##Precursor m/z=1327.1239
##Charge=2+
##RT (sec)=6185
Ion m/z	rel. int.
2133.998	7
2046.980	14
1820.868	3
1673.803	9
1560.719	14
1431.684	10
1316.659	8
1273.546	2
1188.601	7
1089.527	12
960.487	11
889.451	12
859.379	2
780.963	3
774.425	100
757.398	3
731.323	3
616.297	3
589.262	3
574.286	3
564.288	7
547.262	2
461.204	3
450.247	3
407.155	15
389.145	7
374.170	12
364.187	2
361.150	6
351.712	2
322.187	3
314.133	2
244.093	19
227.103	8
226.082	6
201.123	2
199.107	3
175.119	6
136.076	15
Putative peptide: ENYISPEFLEDQVEADPINQFR - 99%
Mods: none; Formula: C118H173N29O41; Precursor error: -0.4 ppm; Share of listed intensity explained: 95%; Source protein: NAD(P)H-hydrate epimerase (KK1_009260, A0A151TSK2); Location: 340-361; Observed mass: 2652.233 Da
Fragment assignments: imm. Y 136.076; y1 175.119; int PE-28 199.107; int IS 201.123; b2-18 226.082; int PE 227.103; b2 244.093; int SPE 314.133; y2 322.187; int YIS 364.187; int PEF 374.170; b3-18 389.145; b3 407.155; y3 450.247; int SPEF 461.204; y4-17 547.262; y4 564.288; b5-18 589.262; int PEFLE 616.297; int PEFLED 731.323; y6-17 757.398; y6 774.425; y7 889.451; y8 960.487; y9 1089.527; y10 1188.601; y11 1316.659; y12 1431.684; y13 1560.719; y14 1673.803; y15 1820.868; y17 2046.980; y18 2133.998

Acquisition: The sample comes from Cajanus cajan. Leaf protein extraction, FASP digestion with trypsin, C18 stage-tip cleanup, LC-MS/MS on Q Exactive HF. Recorded for this sample: material: leaf. The enzyme used for digestion was trypsin. Acquisition was done on Q Exactive HF.